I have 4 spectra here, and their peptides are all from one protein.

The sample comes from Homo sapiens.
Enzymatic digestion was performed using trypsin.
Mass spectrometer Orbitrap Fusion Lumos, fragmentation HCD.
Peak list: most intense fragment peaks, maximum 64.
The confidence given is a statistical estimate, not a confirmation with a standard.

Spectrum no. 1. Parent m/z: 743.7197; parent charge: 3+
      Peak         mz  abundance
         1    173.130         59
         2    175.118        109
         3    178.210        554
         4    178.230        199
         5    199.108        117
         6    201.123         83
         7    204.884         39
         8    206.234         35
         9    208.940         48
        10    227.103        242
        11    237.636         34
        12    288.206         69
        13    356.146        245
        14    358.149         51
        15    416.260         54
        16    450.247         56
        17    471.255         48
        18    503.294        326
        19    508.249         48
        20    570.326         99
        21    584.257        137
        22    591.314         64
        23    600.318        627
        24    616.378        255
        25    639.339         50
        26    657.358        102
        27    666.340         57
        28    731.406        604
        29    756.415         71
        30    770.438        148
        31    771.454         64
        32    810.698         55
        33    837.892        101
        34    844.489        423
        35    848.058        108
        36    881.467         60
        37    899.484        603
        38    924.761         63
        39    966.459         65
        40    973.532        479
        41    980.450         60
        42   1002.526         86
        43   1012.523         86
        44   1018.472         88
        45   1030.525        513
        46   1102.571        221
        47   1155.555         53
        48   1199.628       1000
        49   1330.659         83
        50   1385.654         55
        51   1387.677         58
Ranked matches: {"K(gg)LDVSIEMPEELDISQLR": "99%"}
Peak labels: y10 (1199.628), y10(2+) (600.318), y6 (731.406), b7 (899.484), b8 (1030.525), y8 (973.532), y7 (844.489), y4 (503.294), y5 (616.378), internal-PEE (356.146), internal-PE (227.103), y9 (1102.571), b6 (770.438), internal-PEELD (584.257), internal-PE-28 (199.108), y1 (175.118), b5 (657.358), b4 (570.326), a8 (1002.526), b8-18 (1012.523), y11 (1330.659), internal-SI (201.123), y2 (288.206), y10-18(2+) (591.314), b7-18 (881.467), internal-SI-28 (173.130), b7(2+) (450.247), b11 (1385.654), y3 (416.260), b3 (471.255)

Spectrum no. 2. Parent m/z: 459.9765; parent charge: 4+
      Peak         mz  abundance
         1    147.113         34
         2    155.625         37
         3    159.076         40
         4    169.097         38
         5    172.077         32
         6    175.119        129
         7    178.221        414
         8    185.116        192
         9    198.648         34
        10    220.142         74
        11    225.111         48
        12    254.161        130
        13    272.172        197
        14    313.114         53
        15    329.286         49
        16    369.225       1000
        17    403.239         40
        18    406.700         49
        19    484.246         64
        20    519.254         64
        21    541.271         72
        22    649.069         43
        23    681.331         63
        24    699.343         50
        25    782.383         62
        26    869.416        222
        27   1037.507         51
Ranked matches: {"RPK(gg)EEDPATGTGDPPR": "99%"}
Peak labels: y3 (369.225), b6 (869.416), y2 (272.172), y3(2+) (185.116), b2 (254.161), y1 (175.119), y5 (541.271), b8(2+) (519.254), y7-18 (681.331), y8-18 (782.383), b8 (1037.507), y7 (699.343), internal-TG (159.076), internal-PA (169.097)

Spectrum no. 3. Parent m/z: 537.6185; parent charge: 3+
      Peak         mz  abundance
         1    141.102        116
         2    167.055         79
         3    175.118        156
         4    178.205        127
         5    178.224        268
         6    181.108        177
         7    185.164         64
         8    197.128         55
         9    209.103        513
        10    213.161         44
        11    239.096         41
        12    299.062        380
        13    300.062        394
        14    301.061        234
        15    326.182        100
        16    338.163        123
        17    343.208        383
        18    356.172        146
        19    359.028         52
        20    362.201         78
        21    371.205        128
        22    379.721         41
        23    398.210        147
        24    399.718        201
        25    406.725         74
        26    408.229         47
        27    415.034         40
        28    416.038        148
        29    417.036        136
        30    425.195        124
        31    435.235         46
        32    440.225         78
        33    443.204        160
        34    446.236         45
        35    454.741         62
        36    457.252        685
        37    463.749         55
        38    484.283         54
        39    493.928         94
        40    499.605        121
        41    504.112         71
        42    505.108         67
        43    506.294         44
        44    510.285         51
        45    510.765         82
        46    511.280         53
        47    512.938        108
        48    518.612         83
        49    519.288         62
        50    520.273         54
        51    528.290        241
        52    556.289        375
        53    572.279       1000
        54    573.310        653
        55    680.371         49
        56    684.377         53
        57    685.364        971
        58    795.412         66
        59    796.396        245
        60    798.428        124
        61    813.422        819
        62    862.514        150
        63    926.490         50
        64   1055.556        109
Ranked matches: {"HAFSLK(gg)QLDNPAR": "99%"}
Peak labels: y5 (572.279), y6 (685.364), y7 (813.422), y4 (457.252), b2 (209.103), y3 (343.208), b5 (556.289), y7-17 (796.396), y8(2+) (528.290), b6(2+) (399.718), a2 (181.108), b4 (443.204), y1 (175.118), y7-18(2+) (398.210), b3 (356.172), internal-K(gg)Q (371.205), b4-18 (425.195), b6 (798.428), b3-18 (338.163), y8 (1055.556), y3-17 (326.182), y4-17 (440.225), y7-18 (795.412), b7-18(2+) (454.741), b7(2+) (463.749), b8-18(2+) (511.280), b7 (926.490)

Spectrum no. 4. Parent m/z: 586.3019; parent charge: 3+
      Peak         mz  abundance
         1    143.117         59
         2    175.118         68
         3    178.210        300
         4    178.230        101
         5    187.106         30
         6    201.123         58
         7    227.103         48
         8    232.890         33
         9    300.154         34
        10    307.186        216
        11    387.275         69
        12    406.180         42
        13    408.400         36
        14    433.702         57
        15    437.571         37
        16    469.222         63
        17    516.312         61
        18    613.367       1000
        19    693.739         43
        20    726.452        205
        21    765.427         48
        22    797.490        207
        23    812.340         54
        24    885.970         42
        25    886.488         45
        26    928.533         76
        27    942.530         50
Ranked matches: {"QAEEEK(gg)MALPELVR": "99%"}
Peak labels: y5 (613.367), y5(2+) (307.186), y7 (797.490), y6 (726.452), y8 (928.533), y3 (387.275), y1 (175.118), y4 (516.312), b6-17 (812.340), internal-PE (227.103), b6-18(2+) (406.180)

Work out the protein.
Ubiquitin carboxyl-terminal hydrolase 5 (USP5, P45974).

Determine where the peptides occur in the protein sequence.
RPKEEDPATGTGDPPR (78-93), HAFSLKQLDNPAR (179-191), QAEEEKMALPELVR (511-524), KLDVSIEMPEELDISQLR (586-603).

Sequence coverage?
Coverage 7% (61/858 residues).